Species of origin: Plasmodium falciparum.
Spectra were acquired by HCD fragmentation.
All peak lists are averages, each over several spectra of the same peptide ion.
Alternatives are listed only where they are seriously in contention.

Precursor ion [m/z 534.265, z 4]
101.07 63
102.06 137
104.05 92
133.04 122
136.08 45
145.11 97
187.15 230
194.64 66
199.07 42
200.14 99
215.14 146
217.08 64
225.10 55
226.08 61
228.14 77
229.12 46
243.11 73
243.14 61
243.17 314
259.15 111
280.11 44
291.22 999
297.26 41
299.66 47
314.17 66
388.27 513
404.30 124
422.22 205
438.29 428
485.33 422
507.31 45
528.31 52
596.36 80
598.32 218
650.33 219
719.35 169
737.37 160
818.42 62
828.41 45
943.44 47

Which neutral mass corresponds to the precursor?
Neutral mass = 4 × (m/z − 1.00728) = 2133.031 Da.

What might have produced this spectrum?
(itraq4)-NYLDSVQNLDTEC(cam)FK(itraq4) - 0.99

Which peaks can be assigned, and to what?
101.07	Imm-Q
102.06	Imm-E
133.04	Imm-C(cam)
136.08	Imm-Y
145.11	whole tag
199.07	internal-DT-H2O
200.14	internal-VQ-CO
217.08	internal-DT
228.14	internal-VQ
229.12	internal-LD
243.11	internal-QN
259.15	b1
291.22	y1
299.66	y3++
422.22	b2
438.29	y2
507.31	a3
598.32	y3
650.33	b4
719.35	b5-H2O
737.37	b5
818.42	b6-H2O
828.41	y5
943.44	y6

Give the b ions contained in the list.
b1, b2, b4 and b5.

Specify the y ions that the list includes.
y1, y2, y3, y5 and y6.

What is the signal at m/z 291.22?
Ion y1 is the peak at m/z 291.22: the last residue (K), charge 1+.

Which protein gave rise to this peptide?
High molecular weight rhoptry protein 3 (RhopH3, Q8I395), residues 324 to 338.